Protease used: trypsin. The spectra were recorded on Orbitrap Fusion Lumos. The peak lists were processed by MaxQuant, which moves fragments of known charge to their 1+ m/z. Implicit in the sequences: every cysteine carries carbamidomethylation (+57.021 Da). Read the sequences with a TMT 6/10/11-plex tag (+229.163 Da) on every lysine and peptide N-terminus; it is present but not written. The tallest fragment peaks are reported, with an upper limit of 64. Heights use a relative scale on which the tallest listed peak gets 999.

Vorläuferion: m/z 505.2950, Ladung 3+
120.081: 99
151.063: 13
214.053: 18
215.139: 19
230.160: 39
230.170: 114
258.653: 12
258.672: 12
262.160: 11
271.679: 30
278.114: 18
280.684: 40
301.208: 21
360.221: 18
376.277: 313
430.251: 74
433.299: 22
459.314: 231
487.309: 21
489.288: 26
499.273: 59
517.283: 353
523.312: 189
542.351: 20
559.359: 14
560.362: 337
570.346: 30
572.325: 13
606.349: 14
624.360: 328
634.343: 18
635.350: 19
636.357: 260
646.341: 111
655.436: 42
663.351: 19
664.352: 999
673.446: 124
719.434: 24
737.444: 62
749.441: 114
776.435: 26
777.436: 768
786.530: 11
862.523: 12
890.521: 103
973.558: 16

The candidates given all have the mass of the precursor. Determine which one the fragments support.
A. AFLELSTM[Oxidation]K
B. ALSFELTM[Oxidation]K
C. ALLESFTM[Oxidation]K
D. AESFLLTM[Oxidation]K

Candidate D. A count of matched b and y ions gives 6 for A, 8 for B, 6 for C and 11 for D.

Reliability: 0.99
Ions assigned: 376.277 y1, 523.312 y2, 262.160 y2^2, 624.360 y3, 737.444 y4, 301.208 b1, 430.251 b2, 517.283 b3, 664.352 b4, 777.436 b5, 890.521 b6, 459.314 y2-CH4SO, 230.160 y2-CH4SO^2, 560.362 y3-CH4SO, 606.349 y3-H2O, 673.446 y4-CH4SO, 719.434 y4-H2O, 360.221 y4-H2O^2, 786.530 y5-CH4SO, 499.273 b3-H2O, 646.341 b4-H2O, 973.558 b7-H2O, 489.288 a3, 636.357 a4, 749.441 a5, 862.523 a6, 215.139 int(LT), 120.081 imm F, 230.170 whole tag